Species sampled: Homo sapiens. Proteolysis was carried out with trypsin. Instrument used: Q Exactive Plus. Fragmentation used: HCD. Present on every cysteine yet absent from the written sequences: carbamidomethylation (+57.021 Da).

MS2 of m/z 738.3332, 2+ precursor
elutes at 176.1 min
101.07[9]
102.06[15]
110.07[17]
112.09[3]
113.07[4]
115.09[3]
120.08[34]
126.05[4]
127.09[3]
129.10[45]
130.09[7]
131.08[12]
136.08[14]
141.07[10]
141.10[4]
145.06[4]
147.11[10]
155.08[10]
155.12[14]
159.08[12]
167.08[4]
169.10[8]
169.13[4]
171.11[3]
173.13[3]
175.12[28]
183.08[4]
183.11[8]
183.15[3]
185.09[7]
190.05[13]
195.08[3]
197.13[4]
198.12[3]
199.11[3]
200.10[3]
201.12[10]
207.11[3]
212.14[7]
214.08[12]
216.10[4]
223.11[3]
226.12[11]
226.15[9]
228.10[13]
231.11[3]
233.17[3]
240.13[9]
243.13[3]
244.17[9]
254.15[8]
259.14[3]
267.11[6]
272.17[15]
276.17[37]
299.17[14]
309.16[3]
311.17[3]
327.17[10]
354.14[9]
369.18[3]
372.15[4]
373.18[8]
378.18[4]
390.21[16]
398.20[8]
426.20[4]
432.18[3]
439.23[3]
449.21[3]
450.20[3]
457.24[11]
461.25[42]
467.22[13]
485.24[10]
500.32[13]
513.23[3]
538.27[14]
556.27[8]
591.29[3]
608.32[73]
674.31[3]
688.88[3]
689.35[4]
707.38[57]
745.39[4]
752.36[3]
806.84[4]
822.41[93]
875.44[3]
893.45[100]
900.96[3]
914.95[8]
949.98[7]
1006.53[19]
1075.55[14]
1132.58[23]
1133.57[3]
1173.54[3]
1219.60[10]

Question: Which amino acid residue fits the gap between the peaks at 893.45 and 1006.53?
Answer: The match is leucine or isoleucine (L/I): gap 113.08, residue mass 113.08.

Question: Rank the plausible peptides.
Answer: GTSGS(ph)LADVFANTR
Confidence: 99%
Alternative assignments: none

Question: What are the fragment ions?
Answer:
112.09  R-NH3 immonium
120.08  F immonium
131.08  a2
141.07  b2-H2O
145.06  int SG
159.08  b2
175.12  y1
216.10  int NT
228.10  b3-H2O
259.14  y2-NH3
276.17  y2
372.15  b5-H3PO4
373.18  y3-NH3
390.21  y3
461.25  y4
485.24  b6-H3PO4
556.27  b7-H3PO4
591.29  y5-NH3
608.32  y5
707.38  y6
822.41  y7
875.44  y8-H2O
893.45  y8
1006.53  y9
1075.55  y10-H3PO4
1132.58  y11-H3PO4
1173.54  y10
1219.60  y12-H3PO4

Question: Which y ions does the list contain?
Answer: y1, y2, y3, y4, y5, y6, y7, y8, y9 and y10.

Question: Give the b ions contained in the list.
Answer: b2.